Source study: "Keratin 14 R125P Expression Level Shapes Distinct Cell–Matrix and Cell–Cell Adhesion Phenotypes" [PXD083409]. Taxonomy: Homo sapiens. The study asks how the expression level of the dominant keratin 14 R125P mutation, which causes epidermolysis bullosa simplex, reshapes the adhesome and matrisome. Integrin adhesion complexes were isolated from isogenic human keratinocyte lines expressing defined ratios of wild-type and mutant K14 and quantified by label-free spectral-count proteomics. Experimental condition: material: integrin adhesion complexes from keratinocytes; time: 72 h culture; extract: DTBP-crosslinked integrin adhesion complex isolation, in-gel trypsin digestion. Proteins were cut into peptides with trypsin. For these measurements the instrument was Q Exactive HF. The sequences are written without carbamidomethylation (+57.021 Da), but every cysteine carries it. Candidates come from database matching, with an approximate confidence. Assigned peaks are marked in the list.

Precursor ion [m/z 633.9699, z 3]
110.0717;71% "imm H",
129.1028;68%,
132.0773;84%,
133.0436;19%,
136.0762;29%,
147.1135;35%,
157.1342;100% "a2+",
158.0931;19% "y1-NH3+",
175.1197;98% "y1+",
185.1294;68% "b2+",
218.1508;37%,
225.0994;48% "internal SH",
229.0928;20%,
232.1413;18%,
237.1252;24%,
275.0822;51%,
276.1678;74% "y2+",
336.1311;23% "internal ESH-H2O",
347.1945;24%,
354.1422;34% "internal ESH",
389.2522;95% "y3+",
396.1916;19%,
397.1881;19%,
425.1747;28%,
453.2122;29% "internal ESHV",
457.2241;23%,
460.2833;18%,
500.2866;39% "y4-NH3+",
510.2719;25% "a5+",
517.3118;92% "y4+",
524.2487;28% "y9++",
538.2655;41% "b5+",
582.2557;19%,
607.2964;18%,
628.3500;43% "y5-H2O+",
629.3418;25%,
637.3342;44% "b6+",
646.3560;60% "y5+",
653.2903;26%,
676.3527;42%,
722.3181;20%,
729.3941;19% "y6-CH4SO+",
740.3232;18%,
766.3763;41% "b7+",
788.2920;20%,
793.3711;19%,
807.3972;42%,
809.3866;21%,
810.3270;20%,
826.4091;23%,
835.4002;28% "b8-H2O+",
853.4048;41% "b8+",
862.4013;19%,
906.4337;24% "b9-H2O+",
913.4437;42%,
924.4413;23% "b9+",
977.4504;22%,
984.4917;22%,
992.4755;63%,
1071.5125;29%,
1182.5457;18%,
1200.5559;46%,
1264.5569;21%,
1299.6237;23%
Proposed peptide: LAESHVESAS(-h2o)NM(ox)EQLTR
Confidence: moderate
Could also be: LAESHVESASNM(ox)E(-h2o)QLTR (very low); LAESHVES(-h2o)ASNM(ox)EQLTR (very low)
Protein's organism: Homo sapiens | Observed mass: 1898.888 Da